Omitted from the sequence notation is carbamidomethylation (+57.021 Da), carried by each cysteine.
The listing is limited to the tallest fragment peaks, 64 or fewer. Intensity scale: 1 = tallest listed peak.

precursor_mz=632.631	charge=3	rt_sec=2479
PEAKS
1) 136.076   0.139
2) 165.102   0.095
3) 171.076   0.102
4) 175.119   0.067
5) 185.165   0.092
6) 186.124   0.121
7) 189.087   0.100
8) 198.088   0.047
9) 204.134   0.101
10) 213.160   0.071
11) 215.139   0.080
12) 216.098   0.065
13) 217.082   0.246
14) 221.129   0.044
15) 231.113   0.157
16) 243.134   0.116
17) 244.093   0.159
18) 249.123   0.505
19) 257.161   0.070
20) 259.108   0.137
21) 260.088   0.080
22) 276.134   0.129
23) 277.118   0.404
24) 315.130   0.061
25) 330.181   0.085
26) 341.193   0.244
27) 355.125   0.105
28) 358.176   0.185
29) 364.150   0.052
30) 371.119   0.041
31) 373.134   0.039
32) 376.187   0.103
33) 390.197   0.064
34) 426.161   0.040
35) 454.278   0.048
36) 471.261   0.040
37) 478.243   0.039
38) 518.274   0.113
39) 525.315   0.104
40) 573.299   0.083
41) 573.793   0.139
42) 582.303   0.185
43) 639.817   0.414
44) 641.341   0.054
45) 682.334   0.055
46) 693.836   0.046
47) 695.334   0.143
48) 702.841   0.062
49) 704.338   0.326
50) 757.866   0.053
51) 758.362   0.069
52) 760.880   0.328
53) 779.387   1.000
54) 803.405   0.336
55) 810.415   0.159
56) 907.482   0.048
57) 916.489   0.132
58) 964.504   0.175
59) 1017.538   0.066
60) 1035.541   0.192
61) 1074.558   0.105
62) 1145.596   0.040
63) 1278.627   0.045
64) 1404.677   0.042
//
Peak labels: 136.076 (imm Y); 186.124 (y2-18); 189.087 (a2); 204.134 (y2); 217.082 (b2); 244.093 (internal-GDA); 260.088 (internal-SGD); 341.193 (y3); 364.150 (b3); 454.278 (y4); 525.315 (y5); 573.299 (y11^2+); 693.836 (y14-18^2+); 702.841 (y14^2+); 757.866 (y15-18^2+); 758.362 (y15-17^2+); 803.405 (y7); 916.489 (y8); 1017.538 (y9); 1074.558 (y10); 1145.596 (y11); 1404.677 (y14)
Putative peptide: TDFQSGDAGTLYDAIHGK (prob. 99%)
Modifications: none | Elemental formula: C82H122N22O30 | Calculated mass: 1894.8697 Da | Bond coverage: 12 of 17 | Organism: Synechocystis sp. | Measured neutral mass: 1894.871 Da | Stretches of unproven order: T1-D2, S5-D7, Y12-D13, G17-K18

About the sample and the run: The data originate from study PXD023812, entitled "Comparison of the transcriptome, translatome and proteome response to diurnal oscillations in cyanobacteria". Taxon: Synechocystis sp. PCC 6803 substr. GT-I. Bead-beating lysis in 8 M urea/TEAB, DTT/CAA reduction-alkylation, Lys-C then trypsin digestion, C18 Sep-Pak cleanup; nanoLC on 50 cm C18 column, 90 min gradient, Q Exactive HF data-dependent Top 8 acquisition. Sample conditions: strain: PCC 6803 substrain GT-I; material: cells; medium: BG-11; setting: turbidostat photobioreactor, artificial day-night light regime, 7% CO2. Protein digestion was performed with trypsin. Instrument: Q Exactive HF (fragmentation by HCD).